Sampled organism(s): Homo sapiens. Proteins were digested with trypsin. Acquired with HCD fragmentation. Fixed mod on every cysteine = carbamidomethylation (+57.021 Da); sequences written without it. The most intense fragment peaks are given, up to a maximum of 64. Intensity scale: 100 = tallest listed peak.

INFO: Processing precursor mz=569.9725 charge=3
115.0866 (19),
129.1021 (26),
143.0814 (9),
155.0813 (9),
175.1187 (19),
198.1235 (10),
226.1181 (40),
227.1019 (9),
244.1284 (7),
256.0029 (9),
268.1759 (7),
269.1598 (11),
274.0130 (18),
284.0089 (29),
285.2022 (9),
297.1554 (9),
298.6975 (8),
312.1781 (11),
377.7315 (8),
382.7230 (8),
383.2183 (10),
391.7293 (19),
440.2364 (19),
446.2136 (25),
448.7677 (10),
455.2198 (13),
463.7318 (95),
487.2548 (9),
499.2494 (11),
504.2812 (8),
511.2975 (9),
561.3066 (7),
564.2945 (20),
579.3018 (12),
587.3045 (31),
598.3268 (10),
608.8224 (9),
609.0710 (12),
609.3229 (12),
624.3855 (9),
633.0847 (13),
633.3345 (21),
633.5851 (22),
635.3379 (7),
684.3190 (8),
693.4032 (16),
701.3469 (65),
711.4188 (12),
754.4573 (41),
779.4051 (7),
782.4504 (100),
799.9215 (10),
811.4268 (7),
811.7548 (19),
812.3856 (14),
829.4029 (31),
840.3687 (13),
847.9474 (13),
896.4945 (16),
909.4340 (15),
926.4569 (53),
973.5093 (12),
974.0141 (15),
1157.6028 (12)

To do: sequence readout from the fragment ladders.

Converting the precursor at m/z 569.9725 (3+) to neutral mass gives 1706.896 Da.

From the C-terminus, the y series, with water plus one proton (19.018) as its origin:
y1 175.1187: +156.1009 = R
y2 312.1781: +137.0594 = H
y3 440.2364: +128.0583 = Q
y4 587.3045: +147.0681 = F
y5 701.3469: +114.0424 = N
y6 829.4029: +128.0560 = Q
y7 926.4569: +97.0540 = P
Going from the last y ion to the whole peptide (MH+): 781.45 = an unassigned stretch

With a proton (1.007) as the starting point, the b ladder from the N-terminus reads:
b2 285.2022: +284.1949 = possibly K + R (order not shown)
b4 511.2975: +226.0953 = possibly E + P (order not shown)
b5 624.3855: +113.0880 = L/I
b6 711.4188: +87.0333 = S
b7 782.4504: +71.0316 = A

What the steps support is {284.1949}{226.0953}LSAPQNFQHR; they leave the rest open. L stands for leucine or isoleucine, which have the same mass.

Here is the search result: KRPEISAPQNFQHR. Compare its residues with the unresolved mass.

The gap of 284.1949 is KR, calculated 284.196.
The gap of 226.0953 is PE, calculated 226.095.
The whole peptide comes to 1706.896 Da, against 1706.896 measured.

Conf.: secure, 99%
Peaks accounted for:
mz,ion
175.1187,y1
312.1781,y2
440.2364,y3
587.3045,y4
701.3469,y5
829.4029,y6
926.4569,y7
463.7318,y7^2+
499.2494,y8^2+
285.2022,b2
511.2975,b4
624.3855,b5
711.4188,b6
782.4504,b7
391.7293,b7^2+
504.2812,b9^2+
561.3066,b10^2+
684.3190,y5-NH3
812.3856,y6-NH3
909.4340,y7-NH3
455.2198,y7-NH3^2+
268.1759,b2-NH3
693.4032,b6-H2O
382.7230,b7-H2O^2+
383.2183,b7-NH3^2+
754.4573,a7
564.2945,prec-NH3^3+
198.1235,internal PQ-CO
226.1181,internal PQ
227.1019,internal PE
297.1554,internal APQ